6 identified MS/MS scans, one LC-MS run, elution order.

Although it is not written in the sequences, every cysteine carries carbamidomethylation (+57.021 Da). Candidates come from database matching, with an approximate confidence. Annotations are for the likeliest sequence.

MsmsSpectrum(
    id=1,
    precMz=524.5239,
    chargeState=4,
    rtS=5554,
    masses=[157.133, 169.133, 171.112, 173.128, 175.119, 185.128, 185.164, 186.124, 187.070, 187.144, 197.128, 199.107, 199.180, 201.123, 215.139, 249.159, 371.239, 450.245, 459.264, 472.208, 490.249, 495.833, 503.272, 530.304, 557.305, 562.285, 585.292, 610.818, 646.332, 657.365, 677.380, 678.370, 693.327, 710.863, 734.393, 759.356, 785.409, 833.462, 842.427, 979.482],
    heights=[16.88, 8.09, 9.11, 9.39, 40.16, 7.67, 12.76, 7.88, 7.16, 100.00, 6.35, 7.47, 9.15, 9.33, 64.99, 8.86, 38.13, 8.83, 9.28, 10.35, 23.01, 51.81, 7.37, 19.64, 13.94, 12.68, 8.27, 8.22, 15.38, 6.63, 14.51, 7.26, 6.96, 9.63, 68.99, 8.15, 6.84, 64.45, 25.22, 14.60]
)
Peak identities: 171.112 (a2) | 175.119 (y1) | 199.107 (b2) | 472.208 (y3) | 490.249 (y8²⁺) | 562.285 (b5) | 585.292 (y4) | 610.818 (y11²⁺) | 646.332 (y12²⁺) | 657.365 (b6-H2O) | 710.863 (y13²⁺) | 785.409 (y6) | 842.427 (y7) | 979.482 (y8)
Ranking:
- TPSLYLEAGAIHGTVLCHR (very strong)
PTMs: only the fixed ones
Error: -0.7 ppm
Protein match: Sulfur carrier protein FdhD (fdhD, Q5LX92)

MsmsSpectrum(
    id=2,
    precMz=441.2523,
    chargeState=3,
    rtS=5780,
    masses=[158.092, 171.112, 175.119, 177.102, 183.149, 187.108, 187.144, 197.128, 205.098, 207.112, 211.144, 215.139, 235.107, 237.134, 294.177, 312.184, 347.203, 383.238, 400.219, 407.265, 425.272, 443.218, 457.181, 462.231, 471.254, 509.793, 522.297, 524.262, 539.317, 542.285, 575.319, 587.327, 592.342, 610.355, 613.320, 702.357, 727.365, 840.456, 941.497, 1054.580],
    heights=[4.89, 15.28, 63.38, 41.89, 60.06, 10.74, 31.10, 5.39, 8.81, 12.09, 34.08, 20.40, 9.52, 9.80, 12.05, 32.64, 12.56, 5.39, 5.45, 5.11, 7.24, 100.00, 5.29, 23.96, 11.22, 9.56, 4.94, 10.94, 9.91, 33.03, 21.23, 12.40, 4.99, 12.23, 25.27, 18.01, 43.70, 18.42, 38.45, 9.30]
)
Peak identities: 158.092 (y1-NH3) | 171.112 (b2) | 175.119 (y1) | 183.149 (IP-CO internal) | 187.144 (LT-CO internal) | 197.128 (LT-H2O internal) | 211.144 (IP internal) | 215.139 (LT internal) | 400.219 (TLNA internal) | 425.272 (IPLT internal) | 443.218 (y3) | 471.254 (y8²⁺) | 539.317 (PLTLN internal) | 542.285 (y4) | 610.355 (PLTLNA internal) | 613.320 (y5) | 727.365 (y6) | 840.456 (y7) | 941.497 (y8) | 1054.580 (y9)
Ranking:
- GIPLTLNAVMHR (very strong)
PTMs: none
Error: +1.1 ppm
Protein match: PqqA peptide cyclase (pqqE, Q5LTB4)

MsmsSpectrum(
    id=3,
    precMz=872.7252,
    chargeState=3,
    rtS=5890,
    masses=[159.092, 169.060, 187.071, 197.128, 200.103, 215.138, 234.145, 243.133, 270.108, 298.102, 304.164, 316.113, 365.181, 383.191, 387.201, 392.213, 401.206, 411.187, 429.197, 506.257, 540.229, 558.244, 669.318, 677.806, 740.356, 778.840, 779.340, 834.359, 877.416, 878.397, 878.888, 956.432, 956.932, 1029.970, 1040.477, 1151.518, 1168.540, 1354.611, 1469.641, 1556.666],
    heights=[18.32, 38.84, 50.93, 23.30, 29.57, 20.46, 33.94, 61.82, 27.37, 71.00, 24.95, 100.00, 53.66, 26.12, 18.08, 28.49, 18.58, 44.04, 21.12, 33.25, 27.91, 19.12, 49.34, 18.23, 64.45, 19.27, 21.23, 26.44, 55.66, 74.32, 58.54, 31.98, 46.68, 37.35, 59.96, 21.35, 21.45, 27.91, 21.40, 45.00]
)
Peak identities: 159.092 (y3-H2O²⁺) | 169.060 (b2-H2O) | 187.071 (b2) | 200.103 (AQ internal) | 215.138 (EL-CO internal) | 234.145 (y2) | 243.133 (EL internal) | 298.102 (b3-H2O) | 304.164 (FGV internal) | 316.113 (b3) | 392.213 (y4) | 411.187 (b4-H2O) | 429.197 (b4) | 506.257 (y5) | 540.229 (b5-H2O) | 558.244 (b5) | 669.318 (y6) | 677.806 (y11²⁺) | 740.356 (y7) | 778.840 (y13²⁺) | 779.340 (y13²⁺ 13C) | 834.359 (y14-NH3²⁺) | 877.416 (y8) | 956.432 (y17²⁺) | 956.932 (y17²⁺ 13C) | 1029.970 (y18²⁺) | 1040.477 (y9) | 1151.518 (y10-NH3) | 1168.540 (y10) | 1354.611 (y11) | 1469.641 (y12) | 1556.666 (y13)
Ranking:
- EGELEFGVAQSDWQYHAYNGTSK (very strong)
PTMs: none
Error: -1.0 ppm
Protein match: TRAP transporter solute receptor, TAXI family (SPO2187, Q5LRE3)

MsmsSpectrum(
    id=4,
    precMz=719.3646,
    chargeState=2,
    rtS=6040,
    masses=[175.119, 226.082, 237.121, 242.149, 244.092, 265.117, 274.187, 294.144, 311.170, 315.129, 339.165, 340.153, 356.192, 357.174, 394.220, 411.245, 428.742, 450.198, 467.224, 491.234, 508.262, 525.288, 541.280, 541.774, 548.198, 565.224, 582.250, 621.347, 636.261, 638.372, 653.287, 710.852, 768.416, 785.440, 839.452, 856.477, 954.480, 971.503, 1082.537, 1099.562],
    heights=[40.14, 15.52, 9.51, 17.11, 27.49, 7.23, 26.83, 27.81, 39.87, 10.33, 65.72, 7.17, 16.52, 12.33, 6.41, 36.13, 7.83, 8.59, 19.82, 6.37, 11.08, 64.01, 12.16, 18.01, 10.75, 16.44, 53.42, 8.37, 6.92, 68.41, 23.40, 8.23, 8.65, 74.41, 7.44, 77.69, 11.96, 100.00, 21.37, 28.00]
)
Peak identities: 175.119 (y1) | 226.082 (b2) | 242.149 (LQ internal) | 244.092 (QD internal) | 274.187 (y2) | 311.170 (a3) | 315.129 (QDA internal) | 339.165 (b3) | 356.192 (NLQ internal) | 357.174 (LQD internal) | 394.220 (y3-NH3) | 411.245 (y3) | 428.742 (y7²⁺) | 450.198 (b4-NH3) | 467.224 (b4) | 508.262 (y4-NH3) | 525.288 (y4) | 541.280 (y9-H2O²⁺) | 541.774 (y9-NH3²⁺) | 565.224 (b5-NH3) | 582.250 (b5) | 621.347 (y5-NH3) | 636.261 (b6-NH3) | 638.372 (y5) | 653.287 (b6) | 710.852 (prec-NH3²⁺) | 768.416 (y6-NH3) | 785.440 (y6) | 839.452 (y7-NH3) | 856.477 (y7) | 954.480 (y8-NH3) | 971.503 (y8) | 1082.537 (y9-NH3) | 1099.562 (y9)
Ranking:
- (-17.03)-QNLQDAFLNHVR (very strong)
PTMs: cyclisation to pyroglutamate on the N-terminus
Error: -1.0 ppm
Protein match: RNA-binding protein Hfq (hfq, Q5LRP4)

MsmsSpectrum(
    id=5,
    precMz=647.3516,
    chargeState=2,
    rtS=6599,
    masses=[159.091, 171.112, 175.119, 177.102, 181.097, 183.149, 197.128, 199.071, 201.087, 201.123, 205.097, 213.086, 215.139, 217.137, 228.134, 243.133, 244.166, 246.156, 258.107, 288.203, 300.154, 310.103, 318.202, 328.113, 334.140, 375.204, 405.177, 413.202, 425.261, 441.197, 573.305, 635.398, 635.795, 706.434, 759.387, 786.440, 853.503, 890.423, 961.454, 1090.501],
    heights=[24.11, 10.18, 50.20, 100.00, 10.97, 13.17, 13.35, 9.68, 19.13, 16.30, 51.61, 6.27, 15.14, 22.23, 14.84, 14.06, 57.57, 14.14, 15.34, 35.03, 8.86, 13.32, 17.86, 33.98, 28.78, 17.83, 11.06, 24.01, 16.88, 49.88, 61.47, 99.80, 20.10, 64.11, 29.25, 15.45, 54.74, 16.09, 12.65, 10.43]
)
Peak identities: 175.119 (y1) | 199.071 (b2) | 288.203 (y2) | 310.103 (b3-H2O) | 318.202 (y5²⁺) | 328.113 (b3) | 413.202 (a4) | 425.261 (y3) | 441.197 (b4) | 635.398 (y5) | 706.434 (y6) | 853.503 (y7)
Ranking:
- (-17.03)-QSELFAPIHLR (very strong)
PTMs: cyclisation to pyroglutamate on the N-terminus
Error: +0.7 ppm
Protein match: Segregation and condensation protein A (scpA, Q5LQI9)
Likely interfering peptide: GFEAMWPTMPK, charge 2, m/z 647.80; its peaks: 205.097 (b2) | 244.166 (y2) | 334.140 (b3) | 375.204 (y3) | 405.177 (b4) | 573.305 (y5) | 759.387 (y6) | 890.423 (y7) | 1090.501 (y9)

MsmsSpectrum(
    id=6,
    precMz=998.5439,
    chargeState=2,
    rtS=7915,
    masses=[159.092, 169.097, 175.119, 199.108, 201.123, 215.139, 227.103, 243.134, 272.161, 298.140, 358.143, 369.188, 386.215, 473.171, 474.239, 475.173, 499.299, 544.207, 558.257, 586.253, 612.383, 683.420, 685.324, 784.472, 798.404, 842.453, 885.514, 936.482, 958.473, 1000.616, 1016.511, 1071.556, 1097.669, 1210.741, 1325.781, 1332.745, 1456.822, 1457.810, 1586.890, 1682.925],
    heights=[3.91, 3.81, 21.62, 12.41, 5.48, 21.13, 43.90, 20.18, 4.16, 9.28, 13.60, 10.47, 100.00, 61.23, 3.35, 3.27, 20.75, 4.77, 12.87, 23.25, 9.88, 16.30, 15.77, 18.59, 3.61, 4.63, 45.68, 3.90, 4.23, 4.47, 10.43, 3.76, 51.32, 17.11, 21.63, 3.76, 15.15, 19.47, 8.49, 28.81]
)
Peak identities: 169.097 (AP internal) | 175.119 (y1) | 199.108 (PE-CO internal) | 215.139 (a2) | 227.103 (PE internal) | 243.134 (b2) | 298.140 (APE internal) | 358.143 (PEM internal) | 369.188 (y3-NH3) | 386.215 (y3) | 473.171 (PEMD internal) | 499.299 (y4) | 586.253 (PEMDI internal) | 612.383 (y5) | 683.420 (y6) | 685.324 (PEMDIV internal) | 784.472 (y7) | 885.514 (y8) | 1097.669 (y10) | 1325.781 (y12) | 1456.822 (y13) | 1682.925 (y15)
Ranking:
- ELAPEMDIVITTALIPNR (very strong)
PTMs: none
Error: +1.1 ppm
Protein match: NAD(P) transhydrogenase subunit alpha (pntA, Q5LPM8)

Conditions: Organisms in this study: Alteromonas macleodii and Ruegeria pomeroyi DSS-3. Recorded for this sample: strain: DSS-3; material: cells; medium: acetate. Digest: trypsin. The instrument used was Orbitrap Fusion.